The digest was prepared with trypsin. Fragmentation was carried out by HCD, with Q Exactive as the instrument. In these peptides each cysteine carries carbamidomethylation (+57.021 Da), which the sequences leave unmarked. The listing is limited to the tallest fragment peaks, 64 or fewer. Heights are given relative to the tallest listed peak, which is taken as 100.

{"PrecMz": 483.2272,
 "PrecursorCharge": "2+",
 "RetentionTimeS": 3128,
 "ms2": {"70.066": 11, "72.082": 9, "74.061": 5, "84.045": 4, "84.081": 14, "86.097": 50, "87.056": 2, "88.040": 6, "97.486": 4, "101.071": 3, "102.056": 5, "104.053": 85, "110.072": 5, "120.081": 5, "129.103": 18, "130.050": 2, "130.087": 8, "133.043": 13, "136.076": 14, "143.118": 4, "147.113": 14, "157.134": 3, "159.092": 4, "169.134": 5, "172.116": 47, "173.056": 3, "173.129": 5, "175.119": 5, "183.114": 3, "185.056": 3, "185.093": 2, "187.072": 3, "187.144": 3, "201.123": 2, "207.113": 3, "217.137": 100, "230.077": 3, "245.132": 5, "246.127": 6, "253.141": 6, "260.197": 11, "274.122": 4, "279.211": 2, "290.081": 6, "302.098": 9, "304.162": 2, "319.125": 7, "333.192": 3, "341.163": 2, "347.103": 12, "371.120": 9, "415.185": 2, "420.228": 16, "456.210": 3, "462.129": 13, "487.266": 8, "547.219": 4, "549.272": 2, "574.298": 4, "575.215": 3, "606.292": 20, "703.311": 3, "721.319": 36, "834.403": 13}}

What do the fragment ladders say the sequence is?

Precursor record: m/z 483.2272 | charge 2+ | neutral mass 964.440 Da.

With water plus a proton (19.018) as the starting point, the y ladder from the C-terminus reads:
y1 147.113: +128.095 = K
y2 260.197: +113.084 = L/I
y3 420.228: +160.031 = C(+57.02)
y4 549.272: +129.044 = E
y5 606.292: +57.020 = G
y6 721.319: +115.027 = D
y7 834.403: +113.084 = L/I
From the last y ion to the whole peptide (MH+): 131.04 = M

We match the spectrum to MLDGECLK, calculated mass 964.436 Da. The masses do not tell L from I, so that choice is not read from the ladders.

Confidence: near certain, 99%
Peak assignments: y1 = 147.113; y2 = 260.197; y3 = 420.228; y4 = 549.272; y5 = 606.292; y6 = 721.319; y7 = 834.403; b2 = 245.132; y1-H2O = 129.103; y1-NH3 = 130.087; y6-H2O = 703.311; a2 = 217.137; int DG = 173.056; int GE = 187.072; int CL-CO = 246.127; int CL = 274.122; int EC = 290.081; int DGE = 302.098; int GEC = 347.103; int LDGE = 415.185; int DGEC = 462.129; Imm-E-H2O = 84.045; Imm-K-NH3 = 84.081; Imm-L/I = 86.097; Imm-D = 88.040; Imm-E = 102.056; Imm-M = 104.053; Imm-C(cam) = 133.043